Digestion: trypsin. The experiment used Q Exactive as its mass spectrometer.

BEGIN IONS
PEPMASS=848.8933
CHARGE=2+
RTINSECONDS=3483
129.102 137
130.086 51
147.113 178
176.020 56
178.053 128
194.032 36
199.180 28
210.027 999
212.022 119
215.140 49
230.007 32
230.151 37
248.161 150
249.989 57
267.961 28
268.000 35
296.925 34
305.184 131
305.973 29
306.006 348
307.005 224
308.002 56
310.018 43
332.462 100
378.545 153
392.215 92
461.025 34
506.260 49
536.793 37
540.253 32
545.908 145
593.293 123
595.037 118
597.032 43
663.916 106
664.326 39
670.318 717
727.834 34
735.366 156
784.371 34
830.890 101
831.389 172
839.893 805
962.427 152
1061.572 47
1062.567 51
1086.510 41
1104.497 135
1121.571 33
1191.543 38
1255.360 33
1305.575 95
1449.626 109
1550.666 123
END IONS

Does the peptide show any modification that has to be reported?
No, none to report.

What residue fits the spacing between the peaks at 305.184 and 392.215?
Spacing 87.031 -> serine (S), residue mass 87.032.

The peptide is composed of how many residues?
Residues: 16.

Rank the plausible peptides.
ELDGFREDAASNSGTK - 99%

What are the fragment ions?
129.102 y1-H2O, 130.086 y1-NH3, 147.113 y1, 215.140 a2, 230.151 y2-H2O, 248.161 y2, 305.184 y3, 392.215 y4, 506.260 y5, 593.293 y6, 664.326 y7, 670.318 y13(2+), 727.834 y14(2+), 735.366 y8, 784.371 y15(2+), 839.893 p-H2O(2+), 962.427 b8, 1104.497 b10, 1191.543 b11, 1305.575 b12, 1449.626 b14, 1550.666 b15